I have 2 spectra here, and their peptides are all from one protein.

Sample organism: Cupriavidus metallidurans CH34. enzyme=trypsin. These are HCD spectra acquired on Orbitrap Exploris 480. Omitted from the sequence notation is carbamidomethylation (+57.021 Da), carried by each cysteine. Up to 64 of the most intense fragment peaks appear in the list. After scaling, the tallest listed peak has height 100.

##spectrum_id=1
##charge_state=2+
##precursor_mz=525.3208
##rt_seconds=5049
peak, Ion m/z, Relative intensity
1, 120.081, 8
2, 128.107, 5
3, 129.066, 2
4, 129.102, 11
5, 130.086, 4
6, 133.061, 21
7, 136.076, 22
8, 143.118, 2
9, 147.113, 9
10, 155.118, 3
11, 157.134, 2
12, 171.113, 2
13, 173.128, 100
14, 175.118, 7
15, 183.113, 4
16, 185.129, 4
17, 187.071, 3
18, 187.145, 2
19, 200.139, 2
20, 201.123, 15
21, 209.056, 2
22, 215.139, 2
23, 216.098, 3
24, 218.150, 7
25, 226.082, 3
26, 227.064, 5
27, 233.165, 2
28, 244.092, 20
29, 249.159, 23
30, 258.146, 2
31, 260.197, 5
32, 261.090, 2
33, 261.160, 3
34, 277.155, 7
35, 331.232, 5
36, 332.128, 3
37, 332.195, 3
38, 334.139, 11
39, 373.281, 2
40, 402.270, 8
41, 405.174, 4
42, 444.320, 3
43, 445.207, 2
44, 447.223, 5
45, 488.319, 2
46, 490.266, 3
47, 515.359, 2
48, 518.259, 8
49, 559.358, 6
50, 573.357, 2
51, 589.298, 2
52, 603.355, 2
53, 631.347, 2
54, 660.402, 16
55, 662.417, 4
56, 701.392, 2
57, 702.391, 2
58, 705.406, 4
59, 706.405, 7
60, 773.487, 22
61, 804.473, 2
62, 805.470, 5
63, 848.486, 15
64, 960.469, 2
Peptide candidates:
1. YIITAVTLR - 99%
Labelled peaks: 175.118 y1; 488.319 y4; 559.358 y5; 660.402 y6; 773.487 y7; 277.155 b2; 249.159 a2; 136.076 Imm-Y
Probable second peptide in the scan: TVGEFIALAK (2+), giving 147.113 y1; 201.123 b2; 218.150 y2; 258.146 b3; 331.232 y3; 402.270 y4; 515.359 y5; 848.486 y8

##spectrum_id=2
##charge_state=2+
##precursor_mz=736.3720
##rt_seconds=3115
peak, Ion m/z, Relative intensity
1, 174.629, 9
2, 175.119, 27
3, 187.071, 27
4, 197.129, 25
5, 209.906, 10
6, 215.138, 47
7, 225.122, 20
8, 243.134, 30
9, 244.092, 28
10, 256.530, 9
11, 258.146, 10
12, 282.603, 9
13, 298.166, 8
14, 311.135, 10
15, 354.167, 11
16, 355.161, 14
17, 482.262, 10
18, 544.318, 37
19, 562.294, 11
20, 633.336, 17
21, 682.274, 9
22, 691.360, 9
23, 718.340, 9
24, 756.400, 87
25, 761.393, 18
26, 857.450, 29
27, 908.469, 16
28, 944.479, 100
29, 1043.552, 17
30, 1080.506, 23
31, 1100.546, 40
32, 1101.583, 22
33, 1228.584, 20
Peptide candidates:
1. ELEGVSTPDAAQVR - 99%
Labelled peaks: 175.119 y1; 544.318 y5; 756.400 y7; 857.450 y8; 944.479 y9; 1043.552 y10; 243.134 b2; 225.122 b2-H2O; 354.167 b3-H2O; 215.138 a2; 187.071 int. EG; 355.161 int. PDAA

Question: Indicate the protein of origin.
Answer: UDP-N-acetylenolpyruvoylglucosamine reductase (murB, Q1LJA3).

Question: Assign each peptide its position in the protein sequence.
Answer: YIITAVTLR (176-184), ELEGVSTPDAAQVR (201-214).

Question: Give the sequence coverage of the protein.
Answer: Out of 336 residues, 23; that is 7%.